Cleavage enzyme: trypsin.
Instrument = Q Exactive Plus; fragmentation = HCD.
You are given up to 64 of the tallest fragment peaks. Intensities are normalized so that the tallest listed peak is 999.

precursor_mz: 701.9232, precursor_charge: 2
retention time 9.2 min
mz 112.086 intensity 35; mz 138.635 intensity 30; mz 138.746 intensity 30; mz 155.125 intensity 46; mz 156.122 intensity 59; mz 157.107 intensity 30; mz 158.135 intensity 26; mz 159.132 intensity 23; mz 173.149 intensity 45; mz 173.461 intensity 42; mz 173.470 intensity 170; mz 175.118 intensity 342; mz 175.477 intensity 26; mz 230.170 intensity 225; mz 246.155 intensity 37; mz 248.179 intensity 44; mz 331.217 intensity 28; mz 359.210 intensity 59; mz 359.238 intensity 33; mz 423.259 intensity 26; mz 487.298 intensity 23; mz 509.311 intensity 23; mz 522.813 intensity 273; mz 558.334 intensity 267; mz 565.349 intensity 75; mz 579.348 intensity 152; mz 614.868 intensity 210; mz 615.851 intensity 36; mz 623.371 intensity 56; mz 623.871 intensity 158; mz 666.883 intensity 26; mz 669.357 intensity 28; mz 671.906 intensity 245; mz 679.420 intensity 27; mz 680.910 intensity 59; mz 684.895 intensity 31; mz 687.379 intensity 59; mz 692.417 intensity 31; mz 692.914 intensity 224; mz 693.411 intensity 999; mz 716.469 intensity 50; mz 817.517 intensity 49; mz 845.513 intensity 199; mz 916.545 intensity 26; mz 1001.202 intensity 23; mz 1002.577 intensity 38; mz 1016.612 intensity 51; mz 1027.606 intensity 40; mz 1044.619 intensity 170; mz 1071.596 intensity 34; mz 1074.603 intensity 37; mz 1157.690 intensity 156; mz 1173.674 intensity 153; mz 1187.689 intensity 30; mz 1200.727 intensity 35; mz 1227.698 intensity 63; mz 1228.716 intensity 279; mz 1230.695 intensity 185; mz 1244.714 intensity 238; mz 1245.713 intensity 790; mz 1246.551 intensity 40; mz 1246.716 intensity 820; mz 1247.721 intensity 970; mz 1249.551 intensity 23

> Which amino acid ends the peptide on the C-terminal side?
Arginine, written R.

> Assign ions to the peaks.
  112.086 immonium R-NH3
  157.107 y1-H2O
  175.118 y1
  230.170 intact tag
  246.155 y2
  331.217 a1
  359.210 b1
  359.238 y3
  487.298 y4
  522.813 b5^2+
  558.334 y5
  579.348 b6^2+
  614.868 b7^2+
  669.357 y6-H2O
  687.379 y6
  692.914 precursor-H2O^2+
  693.411 precursor-NH3^2+
  716.469 b2
  817.517 a3
  845.513 b3
  916.545 b4
  1016.612 a5
  1027.606 y7-NH3
  1044.619 b5
  1157.690 b6
  1200.727 a7
  1228.716 b7

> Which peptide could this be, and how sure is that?
- (tmt)-EK(tmt)EAQLAR | very high, 99%